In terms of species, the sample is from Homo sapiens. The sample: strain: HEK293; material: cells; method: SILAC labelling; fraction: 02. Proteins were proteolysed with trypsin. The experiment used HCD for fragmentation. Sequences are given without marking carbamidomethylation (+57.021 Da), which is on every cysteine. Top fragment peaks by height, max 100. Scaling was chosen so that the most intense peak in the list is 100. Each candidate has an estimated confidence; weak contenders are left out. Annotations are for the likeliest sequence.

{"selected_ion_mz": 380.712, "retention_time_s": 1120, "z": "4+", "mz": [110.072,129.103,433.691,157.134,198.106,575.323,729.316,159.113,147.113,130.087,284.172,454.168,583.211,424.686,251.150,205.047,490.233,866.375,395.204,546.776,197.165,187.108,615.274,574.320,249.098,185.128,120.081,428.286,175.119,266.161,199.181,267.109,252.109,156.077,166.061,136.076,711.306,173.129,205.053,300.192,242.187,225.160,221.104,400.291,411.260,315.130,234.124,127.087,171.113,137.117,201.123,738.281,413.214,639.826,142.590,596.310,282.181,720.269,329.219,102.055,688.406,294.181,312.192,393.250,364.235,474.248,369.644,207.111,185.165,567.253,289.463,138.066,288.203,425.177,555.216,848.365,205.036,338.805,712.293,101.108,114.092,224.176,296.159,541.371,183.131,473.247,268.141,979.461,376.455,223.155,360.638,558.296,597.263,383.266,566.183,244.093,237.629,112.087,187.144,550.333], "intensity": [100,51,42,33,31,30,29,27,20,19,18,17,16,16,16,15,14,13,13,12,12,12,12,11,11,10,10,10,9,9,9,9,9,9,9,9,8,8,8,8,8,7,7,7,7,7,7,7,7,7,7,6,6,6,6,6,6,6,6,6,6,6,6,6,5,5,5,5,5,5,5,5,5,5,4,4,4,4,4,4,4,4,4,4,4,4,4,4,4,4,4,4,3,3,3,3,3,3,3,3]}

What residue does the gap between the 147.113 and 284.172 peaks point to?
The match is histidine (H): gap 137.059, residue mass 137.059.

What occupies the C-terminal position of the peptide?
Lysine, symbol K.

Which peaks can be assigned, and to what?
147.11: y1, 284.17: y2, 142.59: y2++, 413.21: y3, 207.11: y3++, 615.27: y5, 729.32: y6, 866.38: y7, 433.69: y7++, 289.46: y7+++, 979.46: y8, 490.23: y8++, 546.78: y9++, 596.31: y10++, 639.83: y11++, 242.19: b2, 329.22: b3, 428.29: b4, 541.37: b5, 129.10: y1-H2O, 130.09: y1-NH3, 266.16: y2-H2O, 395.20: y3-H2O, 198.11: y3-H2O++, 597.26: y5-H2O, 711.31: y6-H2O, 712.29: y6-NH3, 848.37: y7-H2O, 424.69: y7-H2O++, 425.18: y7-NH3++, 224.18: b2-H2O, 225.16: b2-NH3, 312.19: b3-NH3, 411.26: b4-NH3, 101.11: a1, 400.29: a4, 376.46: precursor-NH3++++, 159.11: internal SV-CO, 173.13: internal LS-CO, 187.11: internal SV, 201.12: internal LS, 223.16: internal IH-CO, 249.10: internal EH-H2O, 251.15: internal IH, 252.11: internal HN, 267.11: internal EH, 282.18: internal LSV-H2O, 300.19: internal LSV, 364.24: internal LIH, 454.17: internal HNSD, 102.06: immonium E, 110.07: immonium H

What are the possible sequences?
KLSVLIHNSDEHK - very strong, 99%

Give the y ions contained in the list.
y1, y2, y3, y5, y6, y7, y8, y9, y10 and y11.

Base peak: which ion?
mz=110.072; ion=immonium H; description=the immonium ion of histidine